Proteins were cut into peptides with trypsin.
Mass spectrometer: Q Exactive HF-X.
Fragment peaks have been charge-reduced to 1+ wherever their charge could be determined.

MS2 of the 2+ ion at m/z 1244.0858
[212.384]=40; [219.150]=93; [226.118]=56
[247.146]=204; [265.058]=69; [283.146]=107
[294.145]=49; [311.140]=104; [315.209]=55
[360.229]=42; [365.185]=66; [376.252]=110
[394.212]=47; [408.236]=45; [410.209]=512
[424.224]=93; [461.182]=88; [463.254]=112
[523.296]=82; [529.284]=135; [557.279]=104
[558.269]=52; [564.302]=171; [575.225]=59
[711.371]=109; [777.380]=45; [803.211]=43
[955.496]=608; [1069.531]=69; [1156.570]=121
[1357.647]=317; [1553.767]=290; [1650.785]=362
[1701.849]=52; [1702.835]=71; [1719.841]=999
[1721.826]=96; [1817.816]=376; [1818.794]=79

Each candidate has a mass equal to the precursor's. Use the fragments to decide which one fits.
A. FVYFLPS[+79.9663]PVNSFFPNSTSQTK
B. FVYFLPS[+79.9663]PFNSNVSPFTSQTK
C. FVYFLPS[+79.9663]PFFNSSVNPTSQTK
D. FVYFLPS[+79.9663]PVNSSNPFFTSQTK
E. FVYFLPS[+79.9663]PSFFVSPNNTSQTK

Select D (FVYFLPS[+79.9663]PVNSSNPFFTSQTK). b and y ions matched to peaks: 10 for A, 9 for B, 8 for C, 12 for D and 8 for E.

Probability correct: 99%
Annotation:
463.254: y(4)
564.302: y(5)
711.371: y(6)
955.496: y(8)
1069.531: y(9)
1156.570: y(10)
1357.647: y(12)
1553.767: y(14)
1817.816: y(16)
247.146: b(2)
410.209: b(3)
557.279: b(4)
1719.841: y(16)-H3PO4
219.150: a(2)
529.284: a(4)
265.058: PS[+79.9663] internal
283.146: YF-CO internal
311.140: YF internal
424.224: YFL internal
461.182: PS[+79.9663]PV internal
523.296: VYFL internal
575.225: PS[+79.9663]PVN internal